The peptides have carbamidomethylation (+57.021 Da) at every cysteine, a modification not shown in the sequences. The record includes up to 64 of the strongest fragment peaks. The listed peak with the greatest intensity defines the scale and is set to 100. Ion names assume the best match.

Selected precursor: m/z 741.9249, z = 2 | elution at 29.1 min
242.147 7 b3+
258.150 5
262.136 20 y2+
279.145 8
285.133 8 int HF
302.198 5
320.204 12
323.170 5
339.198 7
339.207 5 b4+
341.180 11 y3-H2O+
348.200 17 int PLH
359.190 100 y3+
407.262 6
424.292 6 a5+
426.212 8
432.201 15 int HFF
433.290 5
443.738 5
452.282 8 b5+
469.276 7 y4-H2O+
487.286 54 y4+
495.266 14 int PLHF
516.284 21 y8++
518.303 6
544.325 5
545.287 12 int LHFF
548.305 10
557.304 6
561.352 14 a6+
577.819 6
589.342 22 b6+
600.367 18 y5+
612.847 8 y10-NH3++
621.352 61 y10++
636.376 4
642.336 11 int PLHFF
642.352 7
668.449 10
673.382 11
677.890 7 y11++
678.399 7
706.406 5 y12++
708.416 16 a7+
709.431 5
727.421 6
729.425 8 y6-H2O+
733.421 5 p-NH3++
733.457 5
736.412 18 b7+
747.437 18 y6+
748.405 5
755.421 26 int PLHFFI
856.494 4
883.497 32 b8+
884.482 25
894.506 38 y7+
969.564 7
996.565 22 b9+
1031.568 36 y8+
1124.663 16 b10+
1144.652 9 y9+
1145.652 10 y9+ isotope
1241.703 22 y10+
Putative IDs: {"AGLPLHFFIKPDK": 0.99}
Modifications: none
Elemental formula: C73H111N17O16
Calculated mass: 1481.8395 Da
Mass error: -2.8 ppm
Backbone bonds with an ion: 11 of 12
From protein: Macrophage-expressed gene 1 protein (Mpeg1, A1L314)
Residues: 306-318
Precursor neutral mass: 1481.835 Da

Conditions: The origin of the sample is Mus musculus. Conditions of this sample: material: spleen macrophages; health: beta-thalassemia; genotype: Hbbth3/+ (heterozygous beta1/beta2 globin deletion). Cleavage enzyme: trypsin. The experiment used timsTOF Pro 2 as its mass spectrometer.